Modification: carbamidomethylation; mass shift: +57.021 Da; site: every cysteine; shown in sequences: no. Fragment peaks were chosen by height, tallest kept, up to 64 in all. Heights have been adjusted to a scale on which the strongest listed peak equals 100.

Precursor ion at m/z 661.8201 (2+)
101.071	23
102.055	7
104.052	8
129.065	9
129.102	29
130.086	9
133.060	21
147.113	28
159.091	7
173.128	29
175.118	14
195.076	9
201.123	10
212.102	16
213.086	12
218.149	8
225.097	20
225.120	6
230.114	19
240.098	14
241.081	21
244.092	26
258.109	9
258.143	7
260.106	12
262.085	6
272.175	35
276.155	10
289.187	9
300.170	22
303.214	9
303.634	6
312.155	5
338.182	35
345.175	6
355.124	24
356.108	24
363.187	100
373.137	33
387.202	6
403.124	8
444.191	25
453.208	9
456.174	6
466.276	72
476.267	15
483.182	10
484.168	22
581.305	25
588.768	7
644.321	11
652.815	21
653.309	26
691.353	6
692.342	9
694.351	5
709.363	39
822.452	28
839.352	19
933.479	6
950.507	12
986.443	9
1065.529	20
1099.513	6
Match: QEDQLQDYRK (99%)
Modifications: none
Elemental formula: C55H87N17O21
Monoisotopic mass: 1321.6262 Da
Bond coverage: 8 of 9
Organism: Homo sapiens
Order taken from the database: Q1-E2
Labelled peaks: 466.276 = y3, 709.363 = y5, 373.137 = b3, 129.102 = y1-18, 147.113 = y1, 822.452 = y6, 244.092 = int(DQ), 653.309 = precursor-17^2+, 581.305 = y4, 356.108 = b3-17, 355.124 = b3-18, 101.071 = a1, 484.168 = b4-17, 652.815 = precursor-18^2+, 241.081 = b2-17, 1065.529 = y8, 230.114 = a2, 839.352 = b7-18, 240.098 = b2-18, 950.507 = y7, 483.182 = b4-18, 130.086 = y1-17, 303.214 = y2, 258.109 = b2, 692.342 = y5-17, 588.768 = b9^2+, 102.055 = imm E, 933.479 = y7-17, 691.353 = y5-18

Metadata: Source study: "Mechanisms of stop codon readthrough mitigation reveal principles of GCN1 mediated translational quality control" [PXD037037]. The study's record names Caenorhabditis elegans and Homo sapiens. Proteins were cut into peptides with trypsin. Tandem mass spectra were obtained on Q Exactive HF by means of HCD fragmentation.